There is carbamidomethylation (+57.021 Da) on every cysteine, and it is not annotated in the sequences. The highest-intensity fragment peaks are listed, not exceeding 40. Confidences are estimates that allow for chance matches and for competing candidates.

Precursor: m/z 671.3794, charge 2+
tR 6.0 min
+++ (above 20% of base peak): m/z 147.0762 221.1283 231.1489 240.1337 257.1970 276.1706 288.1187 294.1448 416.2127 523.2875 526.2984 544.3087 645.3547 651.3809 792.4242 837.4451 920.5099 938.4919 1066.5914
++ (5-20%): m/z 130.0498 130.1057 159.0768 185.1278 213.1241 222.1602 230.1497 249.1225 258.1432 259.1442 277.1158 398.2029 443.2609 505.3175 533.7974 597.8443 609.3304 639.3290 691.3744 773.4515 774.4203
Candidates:
  FKKTGEKKTFQ [0.99]
Mods: none
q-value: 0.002
From protein: Putative tripeptidyl-peptidase II (11436744, G7KU92)
Position in protein: 753-763
Measured neutral mass: 1340.744 Da
Fragment annotation: y1-NH3 at 130.05, y1 at 147.08, int(TG) at 159.08, int(TF-CO) at 221.13, int(KT) at 230.15, int(EK-H2O) at 240.13, int(TF) at 249.12, int(KK) at 257.20, int(EK) at 258.14, b2-NH3 at 259.14, b2 at 276.17, y2-NH3 at 277.12, int(TGE) at 288.12, y2 at 294.14, int(KTGE) at 416.21, int(GEKK) at 443.26, b4 at 505.32, y4 at 523.29, y9++ at 533.80, y10++ at 597.84, y5 at 651.38, b6 at 691.37, y7 at 837.45, y8 at 938.49, y9 at 1066.59

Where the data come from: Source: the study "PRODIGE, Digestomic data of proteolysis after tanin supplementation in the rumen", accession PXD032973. Derived from Medicago x varia. No enzymatic digestion preceded the measurement of these peptides.